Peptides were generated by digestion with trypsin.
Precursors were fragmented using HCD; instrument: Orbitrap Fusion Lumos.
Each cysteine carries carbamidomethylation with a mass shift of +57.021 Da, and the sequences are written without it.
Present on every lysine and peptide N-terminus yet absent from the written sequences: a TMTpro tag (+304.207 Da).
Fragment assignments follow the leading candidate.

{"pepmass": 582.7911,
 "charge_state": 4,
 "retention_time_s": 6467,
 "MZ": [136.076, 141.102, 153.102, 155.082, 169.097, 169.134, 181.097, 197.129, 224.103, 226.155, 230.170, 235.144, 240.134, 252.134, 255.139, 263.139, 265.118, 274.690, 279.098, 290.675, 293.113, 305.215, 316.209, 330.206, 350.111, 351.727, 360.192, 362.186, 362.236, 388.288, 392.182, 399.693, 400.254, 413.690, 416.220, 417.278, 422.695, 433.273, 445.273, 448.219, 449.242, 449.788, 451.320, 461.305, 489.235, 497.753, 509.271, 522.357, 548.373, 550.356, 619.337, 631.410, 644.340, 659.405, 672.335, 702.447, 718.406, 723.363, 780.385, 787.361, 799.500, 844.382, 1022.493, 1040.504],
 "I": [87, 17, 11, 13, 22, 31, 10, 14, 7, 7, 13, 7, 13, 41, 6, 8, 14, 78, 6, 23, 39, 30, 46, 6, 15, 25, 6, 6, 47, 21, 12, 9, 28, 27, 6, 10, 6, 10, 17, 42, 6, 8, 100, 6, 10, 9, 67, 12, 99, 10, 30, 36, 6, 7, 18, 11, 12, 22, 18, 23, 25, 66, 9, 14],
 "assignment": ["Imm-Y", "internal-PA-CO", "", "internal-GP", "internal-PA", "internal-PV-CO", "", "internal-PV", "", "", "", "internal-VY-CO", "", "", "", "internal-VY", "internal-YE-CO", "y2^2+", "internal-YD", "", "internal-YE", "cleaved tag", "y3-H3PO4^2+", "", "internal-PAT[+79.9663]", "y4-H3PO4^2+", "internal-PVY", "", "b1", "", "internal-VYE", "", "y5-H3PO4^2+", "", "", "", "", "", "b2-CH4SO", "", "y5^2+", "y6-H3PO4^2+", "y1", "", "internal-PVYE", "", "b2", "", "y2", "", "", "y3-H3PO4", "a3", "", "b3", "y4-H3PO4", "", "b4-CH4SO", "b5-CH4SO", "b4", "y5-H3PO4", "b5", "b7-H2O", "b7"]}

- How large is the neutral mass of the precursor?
  In daltons, 2327.135, from (m/z − 1.00728) × 4.

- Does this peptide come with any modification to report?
  Yes. To report: oxidation on M2 and phosphorylation on T13.

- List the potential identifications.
  GM[+15.9949]YDGPVYEVPAT[+79.9663]PK
Chance of being right: 99%

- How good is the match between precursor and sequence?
  The error is -2.3 ppm, given a calculated m/z of 582.7924.

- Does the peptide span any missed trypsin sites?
  Count: 0.

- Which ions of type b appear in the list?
  b1, b2, b3, b4, b5 and b7.

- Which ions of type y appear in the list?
  y1, y2 and y5.